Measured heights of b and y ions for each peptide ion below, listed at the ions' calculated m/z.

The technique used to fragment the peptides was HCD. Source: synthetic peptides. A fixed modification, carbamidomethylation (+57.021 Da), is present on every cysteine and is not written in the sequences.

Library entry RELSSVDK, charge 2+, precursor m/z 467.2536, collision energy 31
(147.113,72.1) "y1"
(262.140,66.8) "y2"
(286.151,4.6) "b2"
(361.208,3.4) "y3"
(399.235,4.7) "b3"
(486.267,4.5) "b4"
(535.272,3.4) "y5"
(573.299,51.6) "b5"
(648.356,5.3) "y6"
(672.367,51.7) "b6"
(787.394,100.0) "b7"

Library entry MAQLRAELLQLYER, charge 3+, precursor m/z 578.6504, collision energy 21
(175.119,6.4) "y1"
(203.085,23.3) "b2"
(234.116,0.6) "y3²⁺"
(290.658,7.1) "y4²⁺"
(300.668,2.3) "b5²⁺"
(304.162,7.9) "y2"
(331.143,8.4) "b3"
(336.187,1.1) "b6²⁺"
(354.687,22.2) "y5²⁺"
(400.708,15.4) "b7²⁺"
(411.229,17.7) "y6²⁺"
(444.228,2.6) "b4"
(457.250,47.9) "b8²⁺"
(467.225,62.3) "y3"
(467.771,5.6) "y7²⁺"
(513.792,45.5) "b9²⁺"
(577.821,69.9) "b10²⁺"
(580.309,82.2) "y4"
(600.329,3.0) "b5"
(634.363,26.5) "b11²⁺"
(645.862,11.7) "y10²⁺"
(671.366,3.0) "b6"
(702.404,32.0) "y11²⁺"
(708.367,100.0) "y5"
(715.895,2.9) "b12²⁺"
(766.433,90.0) "y12²⁺"
(780.416,1.0) "b13²⁺"
(800.408,20.3) "b7"
(801.952,63.8) "y13²⁺"
(821.452,22.6) "y6"
(913.492,61.4) "b8"
(934.536,5.8) "y7"
(1026.576,30.1) "b9"
(1154.635,9.5) "b10"

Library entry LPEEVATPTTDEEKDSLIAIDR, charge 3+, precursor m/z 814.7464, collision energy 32
(175.119,21.9) "y1"
(211.144,18.8) "b2"
(290.146,9.0) "y2"
(340.187,10.2) "b3"
(403.230,6.7) "y3"
(469.229,22.3) "b4"
(474.267,24.5) "y4"
(515.798,5.9) "y9²⁺"
(568.298,11.2) "b5"
(580.320,2.7) "y10²⁺"
(587.351,15.5) "y5"
(639.335,5.8) "b6"
(644.841,5.3) "y11²⁺"
(700.435,7.9) "y6"
(702.354,5.1) "y12²⁺"
(740.383,4.9) "b7"
(752.878,9.2) "y13²⁺"
(787.467,22.7) "y7"
(803.402,7.4) "y14²⁺"
(851.928,100.0) "y15²⁺"
(928.444,1.4) "b17²⁺"
(937.971,44.5) "y17²⁺"
(938.483,39.5) "b9"
(987.505,23.4) "y18²⁺"
(1030.589,14.1) "y9"
(1052.026,19.3) "y19²⁺"
(1116.547,16.0) "y20²⁺"
(1154.558,1.6) "b11"
(1159.632,8.5) "y10"
(1165.074,3.6) "y21²⁺"
(1288.674,7.7) "y11"
(1403.701,7.3) "y12"
(1504.749,4.4) "y13"
(1605.797,4.5) "y14"
(1702.849,15.7) "y15"

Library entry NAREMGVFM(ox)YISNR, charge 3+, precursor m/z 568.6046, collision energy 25
(175.119,8.5) "y1"
(289.162,2.7) "y2"
(326.674,4.4) "y5²⁺"
(330.150,2.4) "b6²⁺"
(376.194,55.7) "y3"
(379.684,7.6) "b7²⁺"
(400.192,17.8) "y6²⁺"
(453.219,20.2) "b8²⁺"
(473.726,37.5) "y7²⁺"
(489.278,51.3) "y4"
(526.736,25.4) "b9²⁺"
(602.271,3.0) "b5"
(652.341,100.0) "y5"
(659.293,18.7) "b6"
(758.361,89.9) "b7"
(799.377,34.4) "y6"
(905.430,34.6) "b8"
(946.445,16.3) "y7"
(1052.465,14.7) "b9"
(1215.529,4.4) "b10"